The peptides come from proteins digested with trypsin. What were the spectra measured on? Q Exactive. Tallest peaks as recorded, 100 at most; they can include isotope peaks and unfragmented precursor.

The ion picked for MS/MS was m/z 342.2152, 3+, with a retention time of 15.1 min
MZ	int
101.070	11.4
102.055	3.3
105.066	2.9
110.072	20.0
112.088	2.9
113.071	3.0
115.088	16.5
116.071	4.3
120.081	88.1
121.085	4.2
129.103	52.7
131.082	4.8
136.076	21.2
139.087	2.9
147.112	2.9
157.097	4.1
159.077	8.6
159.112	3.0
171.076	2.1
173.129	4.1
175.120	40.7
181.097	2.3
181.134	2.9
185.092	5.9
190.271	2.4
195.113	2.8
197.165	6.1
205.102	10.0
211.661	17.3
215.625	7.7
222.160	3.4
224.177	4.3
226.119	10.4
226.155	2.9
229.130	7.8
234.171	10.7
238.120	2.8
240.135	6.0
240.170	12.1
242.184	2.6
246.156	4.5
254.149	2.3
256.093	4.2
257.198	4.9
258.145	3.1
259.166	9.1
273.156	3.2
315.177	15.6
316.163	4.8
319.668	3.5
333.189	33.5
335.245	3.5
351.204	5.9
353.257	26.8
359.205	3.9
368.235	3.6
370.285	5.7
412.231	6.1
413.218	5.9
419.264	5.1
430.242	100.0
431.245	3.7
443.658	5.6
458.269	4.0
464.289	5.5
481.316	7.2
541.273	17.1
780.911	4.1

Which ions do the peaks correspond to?
y1 175.120, y2 246.156, y3 333.189, y4 430.242, y4^2+ 215.625, b2 257.198, b2^2+ 129.103, b3 370.285, b4^2+ 234.171, y2-17 229.130, y3-18 315.177, y3-17 316.163, y4-18 412.231, y4-17 413.218, y5-17 541.273, y6-17^2+ 319.668, b2-17 240.170, b3-17 353.257, internal-SA-28 131.082, internal-PS-28 157.097, internal-SA 159.077, internal-PS 185.092, internal-PQ 226.119, immonium Q 101.070, immonium R-17 112.088, y4 isotope 431.245

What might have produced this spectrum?
KKLPQPSAR
Certainty: confident, 99%
Runners-up: none in contention

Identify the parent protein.
Uncharacterized protein (FUT82_00265, A0AAE6IRW9, Treponema phagedenis), residues 117 to 125 (not unique: other genes encoding it, 1).

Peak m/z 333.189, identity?
That peak, m/z 333.189, is y3: the last 3 residues (SAR), charge 1+.

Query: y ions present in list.
y1, y2, y3 and y4.

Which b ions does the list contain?
b2, b3 and b4.